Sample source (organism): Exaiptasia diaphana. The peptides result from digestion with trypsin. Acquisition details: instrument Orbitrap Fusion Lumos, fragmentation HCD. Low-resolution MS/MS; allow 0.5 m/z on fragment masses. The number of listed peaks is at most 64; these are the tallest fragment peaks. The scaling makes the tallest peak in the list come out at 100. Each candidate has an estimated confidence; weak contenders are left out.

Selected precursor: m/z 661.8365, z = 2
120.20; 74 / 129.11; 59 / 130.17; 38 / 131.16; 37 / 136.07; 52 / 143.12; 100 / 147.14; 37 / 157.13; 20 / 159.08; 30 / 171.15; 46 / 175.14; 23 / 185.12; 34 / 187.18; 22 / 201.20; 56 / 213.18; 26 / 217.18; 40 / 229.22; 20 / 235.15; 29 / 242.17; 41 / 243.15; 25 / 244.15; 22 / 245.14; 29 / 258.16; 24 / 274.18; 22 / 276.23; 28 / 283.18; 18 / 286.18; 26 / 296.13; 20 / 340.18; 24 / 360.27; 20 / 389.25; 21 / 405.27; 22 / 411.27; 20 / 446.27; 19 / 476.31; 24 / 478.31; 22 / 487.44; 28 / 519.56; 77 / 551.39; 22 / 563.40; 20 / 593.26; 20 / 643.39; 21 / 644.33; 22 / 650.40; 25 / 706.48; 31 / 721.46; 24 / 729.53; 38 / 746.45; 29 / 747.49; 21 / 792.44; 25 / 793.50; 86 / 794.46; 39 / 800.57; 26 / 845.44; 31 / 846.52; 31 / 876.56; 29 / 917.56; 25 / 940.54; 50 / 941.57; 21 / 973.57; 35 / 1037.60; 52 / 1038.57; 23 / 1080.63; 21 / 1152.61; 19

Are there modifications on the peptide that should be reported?
Yes, specifically oxidation on M9.

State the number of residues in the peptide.
It has 12 residues.

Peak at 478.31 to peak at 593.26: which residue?
For a gap of 114.95, the match is aspartate (D), with residue mass 115.03.

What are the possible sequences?
1) GIDPFSLDM[Oxidation]LAK	0.99

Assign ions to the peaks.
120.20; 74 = imm(F) / 129.11; 59 = y1-H2O / 130.17; 38 = ? / 131.16; 37 = ? / 136.07; 52 = ? / 143.12; 100 = a2 / 147.14; 37 = y1 / 157.13; 20 = ? / 159.08; 30 = ? / 171.15; 46 = b2 / 175.14; 23 = ? / 185.12; 34 = ? / 187.18; 22 = ? / 201.20; 56 = y2-NH3 / 213.18; 26 = ? / 217.18; 40 = ? / 229.22; 20 = ? / 235.15; 29 = ? / 242.17; 41 = ? / 243.15; 25 = ? / 244.15; 22 = ? / 245.14; 29 = ? / 258.16; 24 = a3 / 274.18; 22 = ? / 276.23; 28 = ? / 283.18; 18 = ? / 286.18; 26 = b3 / 296.13; 20 = ? / 340.18; 24 = ? / 360.27; 20 = ? / 389.25; 21 = ? / 405.27; 22 = ? / 411.27; 20 = ? / 446.27; 19 = ? / 476.31; 24 = ? / 478.31; 22 = y4 / 487.44; 28 = ? / 519.56; 77 = y9++ / 551.39; 22 = ? / 563.40; 20 = ? / 593.26; 20 = y5 / 643.39; 21 = ? / 644.33; 22 = ? / 650.40; 25 = ? / 706.48; 31 = y6 / 721.46; 24 = ? / 729.53; 38 = ? / 746.45; 29 = ? / 747.49; 21 = ? / 792.44; 25 = ? / 793.50; 86 = y7 / 794.46; 39 = y7 13C / 800.57; 26 = ? / 845.44; 31 = b8 / 846.52; 31 = ? / 876.56; 29 = ? / 917.56; 25 = ? / 940.54; 50 = y8 / 941.57; 21 = y8 13C / 973.57; 35 = ? / 1037.60; 52 = y9 / 1038.57; 23 = y9 13C / 1080.63; 21 = ? / 1152.61; 19 = y10

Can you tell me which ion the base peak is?
The peak at m/z 143.12 is a2: the first 2 residues (GI), charge 1+, minus CO.

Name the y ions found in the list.
y1, y4, y5, y6, y7, y8, y9 and y10.